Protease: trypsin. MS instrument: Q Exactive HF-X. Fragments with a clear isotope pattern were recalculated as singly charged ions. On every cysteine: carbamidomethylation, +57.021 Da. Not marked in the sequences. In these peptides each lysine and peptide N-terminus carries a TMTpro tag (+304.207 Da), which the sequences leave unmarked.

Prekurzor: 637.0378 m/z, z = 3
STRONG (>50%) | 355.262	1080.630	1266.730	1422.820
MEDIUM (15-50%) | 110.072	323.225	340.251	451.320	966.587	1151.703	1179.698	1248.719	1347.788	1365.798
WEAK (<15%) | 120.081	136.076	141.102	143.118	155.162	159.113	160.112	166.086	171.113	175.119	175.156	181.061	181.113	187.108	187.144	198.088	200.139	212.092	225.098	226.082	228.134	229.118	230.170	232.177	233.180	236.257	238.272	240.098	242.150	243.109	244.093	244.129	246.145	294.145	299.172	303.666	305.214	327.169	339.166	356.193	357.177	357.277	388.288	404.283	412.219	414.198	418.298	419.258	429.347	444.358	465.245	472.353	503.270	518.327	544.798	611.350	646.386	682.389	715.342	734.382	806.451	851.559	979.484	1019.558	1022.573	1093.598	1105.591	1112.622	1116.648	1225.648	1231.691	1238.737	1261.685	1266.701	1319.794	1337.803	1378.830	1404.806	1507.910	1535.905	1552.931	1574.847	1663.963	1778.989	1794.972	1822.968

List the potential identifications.
NKDNVSVGLQNL [99%]

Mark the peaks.
143.118 internal GL-28, 159.113 internal VS-28, 171.113 internal GL, 187.108 internal VS, 228.134 y2-18, 229.118 y2-17, 242.150 internal LQ, 243.109 internal QN, 244.129 internal SVG, 246.145 y2, 299.172 internal GLQ, 305.214 intact tag, 356.193 y3-18, 357.177 y3-17, 419.258 b1, 851.559 b2, 966.587 b3, 1080.630 b4, 1151.703 a5, 1179.698 b5, 1238.737 a6, 1248.719 b6-18, 1266.730 b6, 1337.803 a7, 1347.788 b7-18, 1365.798 b7, 1404.806 b8-18, 1422.820 b8, 1507.910 a9, 1535.905 b9, 1663.963 b10

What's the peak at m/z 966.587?
m/z 966.587 corresponds to b3, i.e. the first 3 residues (NKD), charge 1+.

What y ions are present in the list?
y2.

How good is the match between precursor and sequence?
m/z calculated: 637.0381. Resulting error: -0.5 ppm.